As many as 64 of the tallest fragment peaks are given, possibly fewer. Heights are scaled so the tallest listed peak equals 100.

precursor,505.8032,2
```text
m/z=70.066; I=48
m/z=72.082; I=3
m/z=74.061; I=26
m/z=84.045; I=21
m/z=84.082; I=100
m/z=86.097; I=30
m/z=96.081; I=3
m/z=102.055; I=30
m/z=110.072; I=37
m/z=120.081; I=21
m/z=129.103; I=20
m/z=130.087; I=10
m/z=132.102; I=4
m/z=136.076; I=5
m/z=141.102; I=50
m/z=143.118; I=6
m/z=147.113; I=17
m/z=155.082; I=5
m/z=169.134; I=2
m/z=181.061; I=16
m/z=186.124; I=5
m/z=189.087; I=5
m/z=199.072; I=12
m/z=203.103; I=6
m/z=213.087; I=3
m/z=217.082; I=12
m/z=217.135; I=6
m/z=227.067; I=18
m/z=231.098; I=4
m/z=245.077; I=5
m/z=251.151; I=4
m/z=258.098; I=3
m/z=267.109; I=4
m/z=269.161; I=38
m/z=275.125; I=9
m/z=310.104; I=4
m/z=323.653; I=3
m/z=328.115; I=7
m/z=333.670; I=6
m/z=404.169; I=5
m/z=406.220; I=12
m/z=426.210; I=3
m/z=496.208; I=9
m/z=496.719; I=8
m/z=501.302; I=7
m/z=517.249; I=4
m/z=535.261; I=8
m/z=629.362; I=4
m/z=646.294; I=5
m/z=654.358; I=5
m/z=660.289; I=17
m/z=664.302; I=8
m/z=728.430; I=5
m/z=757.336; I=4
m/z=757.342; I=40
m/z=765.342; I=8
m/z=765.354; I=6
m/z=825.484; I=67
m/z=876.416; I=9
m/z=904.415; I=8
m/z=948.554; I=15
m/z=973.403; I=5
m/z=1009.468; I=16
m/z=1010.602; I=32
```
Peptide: K[+57.0215]PVQSGPLK [0.55] or [+57.0215]-KPVQSGPLK [0.35]
Species: Mus musculus
What each peak is, taking the likeliest candidate: 84.082: imm. K-NH3 | 825.484: y8 | 70.066: imm. P | 1010.602: prec | 86.097: imm. L/I | 84.045: imm. Q-NH3 | 129.103: y1-H2O | 147.113: y1 | 130.087: y1-NH3 | 501.302: y5 | 654.358: b6 | 728.430: y7 | 629.362: y6 | 72.082: imm. V

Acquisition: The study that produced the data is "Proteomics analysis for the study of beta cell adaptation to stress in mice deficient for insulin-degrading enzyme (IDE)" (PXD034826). Sample: Mus musculus. The sample: strain: NOD; material: pancreatic islets. Proteins were subjected to digestion with trypsin. For these measurements the instrument was timsTOF. Peaks come from MaxQuant's processed lists, in which most multiply charged fragments are given as 1+.